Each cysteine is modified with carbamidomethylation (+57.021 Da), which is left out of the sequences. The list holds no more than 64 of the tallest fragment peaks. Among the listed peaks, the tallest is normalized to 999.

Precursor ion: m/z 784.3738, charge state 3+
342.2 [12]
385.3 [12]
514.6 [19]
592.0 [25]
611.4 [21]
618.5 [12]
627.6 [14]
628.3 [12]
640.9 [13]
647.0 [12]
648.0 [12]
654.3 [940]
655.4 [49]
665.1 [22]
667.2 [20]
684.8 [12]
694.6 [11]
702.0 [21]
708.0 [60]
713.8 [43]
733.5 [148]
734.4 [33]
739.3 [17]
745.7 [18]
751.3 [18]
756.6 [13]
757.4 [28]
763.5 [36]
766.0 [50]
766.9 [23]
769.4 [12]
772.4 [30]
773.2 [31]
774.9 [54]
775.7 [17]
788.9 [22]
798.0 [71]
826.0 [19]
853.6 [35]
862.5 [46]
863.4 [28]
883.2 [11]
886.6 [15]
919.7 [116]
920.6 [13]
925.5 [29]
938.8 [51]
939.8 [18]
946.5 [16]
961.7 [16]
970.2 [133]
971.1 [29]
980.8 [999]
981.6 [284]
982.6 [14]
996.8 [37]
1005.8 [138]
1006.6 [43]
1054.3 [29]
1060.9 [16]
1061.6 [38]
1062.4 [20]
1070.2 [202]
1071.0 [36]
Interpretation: VLEATNEEPWGPHGSAMGEIAR
Probability: 0.90
Precursor error: -0.7 ppm; Intensity explained: 21%; From protein: ENTH domain-containing protein (CHLRE_16g664450v5, A0A2K3CTU0); Residues: 32-53; Taxon: Chlamydomonas reinhardtii
Peak identities:
y20++	1070.2
y14++	733.5
y19++	1005.8
y18++	970.2
y17++	919.7
y15++	798.0
y16++	862.5
b7+	757.4
y12++	592.0

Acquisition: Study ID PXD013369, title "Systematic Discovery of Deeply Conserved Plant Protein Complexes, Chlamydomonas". This one is from Chlamydomonas reinhardtii. Proteins were proteolysed with trypsin. Expect fragment mass errors of up to 0.5 m/z.